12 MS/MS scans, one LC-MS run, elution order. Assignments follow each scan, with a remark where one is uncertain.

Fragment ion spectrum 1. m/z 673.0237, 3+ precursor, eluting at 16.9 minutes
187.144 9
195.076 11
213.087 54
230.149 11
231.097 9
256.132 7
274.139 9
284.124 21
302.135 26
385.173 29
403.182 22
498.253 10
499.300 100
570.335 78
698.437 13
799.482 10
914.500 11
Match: unknown

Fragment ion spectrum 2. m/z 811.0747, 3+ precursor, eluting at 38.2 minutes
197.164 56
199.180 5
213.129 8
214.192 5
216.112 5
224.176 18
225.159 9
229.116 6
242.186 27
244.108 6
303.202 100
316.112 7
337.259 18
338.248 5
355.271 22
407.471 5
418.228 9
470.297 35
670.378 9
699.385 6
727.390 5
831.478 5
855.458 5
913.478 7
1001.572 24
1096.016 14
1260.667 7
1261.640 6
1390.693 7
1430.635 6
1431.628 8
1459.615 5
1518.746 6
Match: no confident match

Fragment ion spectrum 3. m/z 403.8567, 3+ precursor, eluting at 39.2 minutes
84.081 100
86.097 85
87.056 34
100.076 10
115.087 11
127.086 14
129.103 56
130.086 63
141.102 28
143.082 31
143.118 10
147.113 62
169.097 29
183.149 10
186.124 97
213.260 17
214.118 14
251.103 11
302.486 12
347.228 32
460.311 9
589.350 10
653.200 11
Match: unassigned

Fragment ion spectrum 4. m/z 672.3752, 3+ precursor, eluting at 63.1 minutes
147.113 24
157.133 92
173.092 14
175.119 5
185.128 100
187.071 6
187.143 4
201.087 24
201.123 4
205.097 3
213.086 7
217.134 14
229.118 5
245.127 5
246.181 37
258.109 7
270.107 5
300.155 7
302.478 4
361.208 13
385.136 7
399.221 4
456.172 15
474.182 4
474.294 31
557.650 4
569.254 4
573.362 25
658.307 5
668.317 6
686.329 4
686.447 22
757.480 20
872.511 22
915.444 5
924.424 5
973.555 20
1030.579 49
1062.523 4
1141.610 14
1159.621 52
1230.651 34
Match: no peptide assigned

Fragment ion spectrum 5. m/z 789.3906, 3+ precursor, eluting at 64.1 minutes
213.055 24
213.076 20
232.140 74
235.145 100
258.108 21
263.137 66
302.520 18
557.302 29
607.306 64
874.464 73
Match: VASDLAETAQRALARSM[+15.9949]ESMGR
Probability correct: 0.15
Not ruled out: VASDLAETAQRALARSMESM[+15.9949]GR, probability 0.15
Peak identities, assuming the first: y2 = 232.140 | b6 = 557.302 | b12²⁺ = 607.306

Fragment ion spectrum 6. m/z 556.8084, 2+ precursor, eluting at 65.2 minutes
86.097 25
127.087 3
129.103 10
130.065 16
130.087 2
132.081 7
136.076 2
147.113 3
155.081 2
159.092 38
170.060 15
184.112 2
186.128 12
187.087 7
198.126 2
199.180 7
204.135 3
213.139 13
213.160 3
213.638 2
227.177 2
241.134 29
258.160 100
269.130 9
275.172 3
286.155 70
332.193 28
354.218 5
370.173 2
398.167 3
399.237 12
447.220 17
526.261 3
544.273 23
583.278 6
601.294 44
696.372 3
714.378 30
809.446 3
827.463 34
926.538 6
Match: unknown

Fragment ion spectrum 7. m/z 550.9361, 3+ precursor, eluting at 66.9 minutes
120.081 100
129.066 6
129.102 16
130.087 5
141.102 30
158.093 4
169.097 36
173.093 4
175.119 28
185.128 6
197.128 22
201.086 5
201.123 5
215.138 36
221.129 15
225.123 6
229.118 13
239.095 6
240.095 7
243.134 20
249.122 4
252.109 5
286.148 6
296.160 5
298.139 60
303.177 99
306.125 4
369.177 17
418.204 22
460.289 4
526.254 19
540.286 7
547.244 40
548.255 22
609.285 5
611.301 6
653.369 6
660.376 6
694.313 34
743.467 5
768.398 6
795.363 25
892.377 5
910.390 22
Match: no confident match

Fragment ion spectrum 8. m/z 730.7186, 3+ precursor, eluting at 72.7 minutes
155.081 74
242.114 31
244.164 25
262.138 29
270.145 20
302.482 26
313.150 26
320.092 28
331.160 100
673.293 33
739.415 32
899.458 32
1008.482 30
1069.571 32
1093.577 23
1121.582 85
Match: GGSPMPPRDLIPLKMPATPGSA
Probability correct: 0.60
Peak identities: PG internal = 155.081 | GSP internal = 242.114 | PAT internal = 270.145 | y4-H2O = 313.150 | y4 = 331.160 | b10 = 1008.482 | y11 = 1069.571 | a11 = 1093.577 | b11 = 1121.582

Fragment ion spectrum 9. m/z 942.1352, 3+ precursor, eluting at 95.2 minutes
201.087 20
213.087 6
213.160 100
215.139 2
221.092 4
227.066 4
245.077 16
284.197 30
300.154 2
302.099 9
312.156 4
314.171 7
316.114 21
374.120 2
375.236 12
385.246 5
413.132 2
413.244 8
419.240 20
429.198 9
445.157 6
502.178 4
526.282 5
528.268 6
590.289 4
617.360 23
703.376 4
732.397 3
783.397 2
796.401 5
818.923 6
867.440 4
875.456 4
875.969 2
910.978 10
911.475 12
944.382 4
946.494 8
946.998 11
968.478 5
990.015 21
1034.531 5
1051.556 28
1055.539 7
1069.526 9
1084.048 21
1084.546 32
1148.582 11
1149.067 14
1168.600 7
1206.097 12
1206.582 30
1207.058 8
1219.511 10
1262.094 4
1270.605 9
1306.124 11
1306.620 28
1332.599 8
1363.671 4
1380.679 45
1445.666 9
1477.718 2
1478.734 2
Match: VLAEDEGMSAALAATAVGDYRDLETVR with an M+1 precursor
Probability correct: 0.90
Peak identities: AE internal = 201.087 | b2 = 213.160 | ED-H2O internal = 227.066 | ED internal = 245.077 | b3 = 284.197 | DEG internal = 302.099 | LAE internal = 314.171 | AED internal = 316.114 | EDE internal = 374.120 | y3 = 375.236 | a4 = 385.246 | b4 = 413.244 | LAED internal = 429.198 | AEDE internal = 445.157 | y8²⁺ = 526.282 | b5 = 528.268 | y5 = 617.360 | y6 = 732.397 | y14²⁺ = 783.397 | y15²⁺ = 818.923 | y16²⁺ = 875.456 | y17²⁺ = 910.978 | y17²⁺ M+1 = 911.475 | y18²⁺ = 946.494 | y18²⁺ M+1 = 946.998 | y19²⁺ = 990.015 | y8-NH3 = 1034.531 | y8 = 1051.556 | y20²⁺ = 1055.539 | y21²⁺ = 1084.048 | y21²⁺ M+1 = 1084.546 | y22²⁺ = 1148.582 | y23²⁺ = 1206.097 | y10-NH3 = 1206.582 | y24-NH3²⁺ = 1262.094 | y24²⁺ = 1270.605 | y25²⁺ = 1306.124 | y25²⁺ M+1 = 1306.620 | y13-NH3 = 1477.718
Another precursor seems to contribute: GFASIHESDM[+15.9949]QLIPDVTTAYVDPFR, charge 3, m/z 942.45; its peaks: y3 = 419.240 | y6 = 796.401 | y7 = 867.440 | y10 = 1168.600 | b11 = 1219.511 | b12 = 1332.599 | y12 = 1380.679

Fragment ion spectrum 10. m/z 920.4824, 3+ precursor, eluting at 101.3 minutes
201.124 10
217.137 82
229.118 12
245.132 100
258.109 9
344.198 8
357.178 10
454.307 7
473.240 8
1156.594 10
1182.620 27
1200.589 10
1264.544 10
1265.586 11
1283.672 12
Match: LMVEQTFIGATALLDASGEAPAELRR
Probability correct: 0.60
Peak identities: VE-CO internal = 201.124 | a2 = 217.137 | VE internal = 229.118 | b2 = 245.132 | EQ internal = 258.109 | b3 = 344.198 | VEQ internal = 357.178 | b4 = 473.240 | y11 = 1156.594

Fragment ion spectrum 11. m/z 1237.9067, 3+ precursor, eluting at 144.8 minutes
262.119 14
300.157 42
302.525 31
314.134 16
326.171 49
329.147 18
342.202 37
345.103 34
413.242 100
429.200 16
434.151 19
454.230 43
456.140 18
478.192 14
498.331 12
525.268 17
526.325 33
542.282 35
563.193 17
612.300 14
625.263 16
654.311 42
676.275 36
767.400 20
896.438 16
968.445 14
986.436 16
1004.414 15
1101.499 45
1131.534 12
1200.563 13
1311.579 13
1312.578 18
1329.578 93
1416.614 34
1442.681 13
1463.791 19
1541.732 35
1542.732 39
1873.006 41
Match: no confident match

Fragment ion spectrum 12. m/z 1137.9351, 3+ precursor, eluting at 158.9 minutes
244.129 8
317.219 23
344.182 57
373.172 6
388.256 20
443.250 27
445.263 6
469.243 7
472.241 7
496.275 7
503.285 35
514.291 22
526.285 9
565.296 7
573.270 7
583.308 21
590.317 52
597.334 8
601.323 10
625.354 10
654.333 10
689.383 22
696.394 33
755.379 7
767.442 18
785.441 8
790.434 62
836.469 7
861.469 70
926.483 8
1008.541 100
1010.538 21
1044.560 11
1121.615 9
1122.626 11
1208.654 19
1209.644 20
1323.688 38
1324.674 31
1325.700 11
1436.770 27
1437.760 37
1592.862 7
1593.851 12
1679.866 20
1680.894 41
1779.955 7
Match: no peptide assigned

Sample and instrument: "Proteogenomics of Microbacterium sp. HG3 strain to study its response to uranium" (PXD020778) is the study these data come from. Material from Microbacterium sp. was analysed. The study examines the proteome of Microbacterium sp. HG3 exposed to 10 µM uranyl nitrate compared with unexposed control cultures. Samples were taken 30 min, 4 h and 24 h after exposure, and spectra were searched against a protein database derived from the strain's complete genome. Cleaved with trypsin. Note that the instrument was Q Exactive HF.